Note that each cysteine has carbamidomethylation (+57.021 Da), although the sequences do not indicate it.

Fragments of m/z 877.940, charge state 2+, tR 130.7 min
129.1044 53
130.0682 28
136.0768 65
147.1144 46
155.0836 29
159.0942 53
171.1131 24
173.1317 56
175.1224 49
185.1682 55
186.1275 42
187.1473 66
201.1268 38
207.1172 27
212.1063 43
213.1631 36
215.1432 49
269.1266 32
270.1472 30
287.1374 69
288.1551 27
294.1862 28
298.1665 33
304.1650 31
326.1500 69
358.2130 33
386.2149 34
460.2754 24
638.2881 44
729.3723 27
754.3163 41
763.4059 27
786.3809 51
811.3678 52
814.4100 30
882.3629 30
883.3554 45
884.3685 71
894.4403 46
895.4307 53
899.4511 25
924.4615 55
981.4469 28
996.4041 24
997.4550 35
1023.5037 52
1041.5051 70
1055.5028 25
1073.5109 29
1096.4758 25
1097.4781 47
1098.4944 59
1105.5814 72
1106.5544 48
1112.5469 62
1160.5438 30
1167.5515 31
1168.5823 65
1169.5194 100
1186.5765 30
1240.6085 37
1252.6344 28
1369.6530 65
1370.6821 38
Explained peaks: 147.1144 [y1] | 155.0836 [b2-H2O] | 269.1266 [b3-H2O] | 287.1374 [b3] | 460.2754 [y4] | 763.4059 [y7] | 894.4403 [y8] | 1023.5037 [y9-H2O] | 1041.5051 [y9] | 1112.5469 [y10] | 1240.6085 [y11] | 1369.6530 [y12]
Peptide call: ATNVEQAFMTMAAEIK 99%
Modifications: none | Calculated mass: 1753.8379 Da | Explained intensity: 20% | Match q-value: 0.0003 | Measured neutral mass: 1753.865 Da | Specificity: one end was not made by the enzyme

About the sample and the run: Species sampled: Homo sapiens. The sample: strain: HK-2; material: cells; treatment: sodium oxalate. Protein digestion was performed with trypsin. Spectra were acquired by HCD fragmentation; the instrument was Q Exactive.